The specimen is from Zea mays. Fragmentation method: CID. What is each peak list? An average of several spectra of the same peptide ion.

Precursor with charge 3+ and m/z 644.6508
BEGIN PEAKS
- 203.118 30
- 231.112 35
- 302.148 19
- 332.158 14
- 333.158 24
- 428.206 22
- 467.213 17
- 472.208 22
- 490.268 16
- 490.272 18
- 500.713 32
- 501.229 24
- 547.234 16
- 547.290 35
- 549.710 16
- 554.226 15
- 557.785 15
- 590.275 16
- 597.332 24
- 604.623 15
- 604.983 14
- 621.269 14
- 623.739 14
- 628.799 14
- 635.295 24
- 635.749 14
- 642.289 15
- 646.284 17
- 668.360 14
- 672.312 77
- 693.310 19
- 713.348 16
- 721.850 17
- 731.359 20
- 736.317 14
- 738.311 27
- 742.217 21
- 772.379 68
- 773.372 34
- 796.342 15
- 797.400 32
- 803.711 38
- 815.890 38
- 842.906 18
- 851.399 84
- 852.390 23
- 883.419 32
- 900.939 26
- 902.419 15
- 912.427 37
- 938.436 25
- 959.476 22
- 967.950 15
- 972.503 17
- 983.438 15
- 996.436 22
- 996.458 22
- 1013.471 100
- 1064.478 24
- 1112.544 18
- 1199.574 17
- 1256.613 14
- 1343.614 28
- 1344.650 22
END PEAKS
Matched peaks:
* 597.332 = y_5
* 668.360 = y_6 +A
* 797.400 = y_7 +E
* 912.427 = y_8 +D
* 1013.471 = y_9 +T
* 1112.544 = y_10 +V
* 1199.574 = y_11 +S
* 1256.613 = y_12 +G
* 628.799 = y_12(2+)
* 1343.614 = y_13 +S
* 672.312 = y_13(2+)
* 721.850 = y_14(2+) +V
* 772.379 = y_15(2+) +T
* 815.890 = y_16(2+) +S
* 851.399 = y_17(2+) +A
* 900.939 = y_18(2+) +V
* 231.112 = b_2 +MV
* 302.148 = b_3 +A
* 996.458 = y_9-NH3
* 713.348 = y_14-NH3(2+)
* 842.906 = y_17-NH3(2+)
* 472.208 = b_5-H2O
* 203.118 = a_2
Peptide: MVASTVSGSVTDEAHELAK
Confidence in the match: near certain
Could also be: none found
Modified residues: none
Formula: C80H134N22O31S
Intensity explained: 48%
Order taken from the database: H15-K19